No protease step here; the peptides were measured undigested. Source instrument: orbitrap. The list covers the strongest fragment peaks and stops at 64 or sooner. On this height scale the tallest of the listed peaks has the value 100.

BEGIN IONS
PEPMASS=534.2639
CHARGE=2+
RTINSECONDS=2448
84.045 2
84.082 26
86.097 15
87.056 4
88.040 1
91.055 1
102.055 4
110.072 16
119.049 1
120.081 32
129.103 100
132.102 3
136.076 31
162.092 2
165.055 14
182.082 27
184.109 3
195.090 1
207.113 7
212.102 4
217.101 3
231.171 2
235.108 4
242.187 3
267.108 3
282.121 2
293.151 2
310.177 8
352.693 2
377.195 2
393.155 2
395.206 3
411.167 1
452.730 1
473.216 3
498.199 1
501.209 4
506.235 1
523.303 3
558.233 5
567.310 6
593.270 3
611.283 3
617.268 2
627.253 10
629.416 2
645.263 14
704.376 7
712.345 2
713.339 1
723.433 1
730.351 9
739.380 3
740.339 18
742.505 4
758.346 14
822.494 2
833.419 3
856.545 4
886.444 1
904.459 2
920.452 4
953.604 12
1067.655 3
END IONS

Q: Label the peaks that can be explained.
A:
182.082,y1 +Y
310.177,y2 +K
567.310,y5 +GSL
704.376,y6 +H
352.693,y6^2
833.419,y7 +E
920.452,y8 +S
235.108,b2 +FS
501.209,b4 +EH
558.233,b5 +G
645.263,b6 +S
758.346,b7 +L
886.444,b8 +K
293.151,y2-NH3
217.101,b2-H2O
627.253,b6-H2O
740.339,b7-H2O
207.113,a2
473.216,a4
617.268,a6
730.351,a7
195.090,int HG
242.187,int LK
267.108,int EH
282.121,int HGS
395.206,int HGSL
411.167,int SEHG
84.045,imm E-H2O
84.082,imm K-NH3
86.097,imm L/I
102.055,imm E
110.072,imm H
120.081,imm F
136.076,imm Y

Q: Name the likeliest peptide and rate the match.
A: FSEHGSLKY
Assignment confidence: almost certain, 99%

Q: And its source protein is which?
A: Delta-1-pyrroline-5-carboxylate synthase (ALDH18A1, P54886), residues 774 to 782.

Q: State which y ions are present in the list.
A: y1, y2, y5, y6, y7 and y8.

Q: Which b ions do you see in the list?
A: b2, b4, b5, b6, b7 and b8.